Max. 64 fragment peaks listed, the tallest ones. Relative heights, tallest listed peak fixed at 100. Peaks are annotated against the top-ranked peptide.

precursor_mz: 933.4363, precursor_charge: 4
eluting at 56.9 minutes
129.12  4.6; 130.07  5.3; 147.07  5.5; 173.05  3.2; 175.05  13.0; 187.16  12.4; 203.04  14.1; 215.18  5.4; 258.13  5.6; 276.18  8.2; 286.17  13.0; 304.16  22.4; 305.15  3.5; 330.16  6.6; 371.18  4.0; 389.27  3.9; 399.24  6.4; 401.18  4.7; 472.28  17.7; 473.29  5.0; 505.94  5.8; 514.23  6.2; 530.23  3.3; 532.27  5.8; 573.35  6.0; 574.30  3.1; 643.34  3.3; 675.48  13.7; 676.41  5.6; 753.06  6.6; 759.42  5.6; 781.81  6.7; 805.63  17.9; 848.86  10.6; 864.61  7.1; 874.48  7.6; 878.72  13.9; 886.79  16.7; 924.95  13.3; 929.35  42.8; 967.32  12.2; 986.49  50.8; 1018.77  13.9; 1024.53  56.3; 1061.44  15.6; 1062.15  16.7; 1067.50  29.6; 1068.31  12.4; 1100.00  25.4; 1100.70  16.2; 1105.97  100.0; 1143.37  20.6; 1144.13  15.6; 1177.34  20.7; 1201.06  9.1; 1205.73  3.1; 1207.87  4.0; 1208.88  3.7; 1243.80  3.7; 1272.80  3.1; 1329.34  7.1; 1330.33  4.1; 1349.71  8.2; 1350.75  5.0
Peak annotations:
m/z 147.07: y1
m/z 276.18: y2
m/z 472.28: y4
m/z 573.35: y5
m/z 759.42: y7
m/z 505.94: y9^2+
m/z 1349.71: y12
m/z 675.48: y12^2+
m/z 864.61: y15^2+
m/z 1207.87: y22^2+
m/z 805.63: y22^3+
m/z 848.86: y23^3+
m/z 1329.34: y24^2+
m/z 886.79: y24^3+
m/z 986.49: y27^3+
m/z 1024.53: y28^3+
m/z 1105.97: y30^3+
m/z 1143.37: y31^3+
m/z 203.04: b2
m/z 304.16: b3
m/z 532.27: b5
m/z 129.12: y1-H2O
m/z 130.07: y1-NH3
m/z 258.13: y2-H2O
m/z 286.17: b3-H2O
m/z 399.24: b4-H2O
m/z 514.23: b5-H2O
m/z 175.05: a2
m/z 389.27: a4
m/z 967.32: b18^2+ or y26^3+
m/z 473.29: y4 isotope
m/z 1350.75: y12 isotope
ID: MATLDENGNQNEASRPGFAFCQPLEHNSVTPVEK
Est. probability: 0.99
Chemical formula: C158H244N46O55S2; Calculated mass: 3729.7152 Da; Intensity explained: 59%; Bond coverage: 17 of 33; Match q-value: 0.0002; Source protein: Protein Shroom3 (Shroom3, Q9QXN0); Residues whose order the peaks leave open: M1-A2, G8-Q10, A13-A19, F20-Q22, P23-E25, H26-N27, S28-V29, P31-V32

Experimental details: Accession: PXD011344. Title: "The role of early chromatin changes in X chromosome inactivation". Derived from Mus musculus. Conditions of this sample: strain: TX1072 female embryonic stem cell line or derived clone; material: embryonic stem cell nuclear extract; extract: anti-FLAG immunoprecipitation, on-bead digest. The protein sample was treated with trypsin for digestion. These are HCD spectra acquired on Orbitrap Fusion. Expect fragment mass errors of up to 0.5 m/z.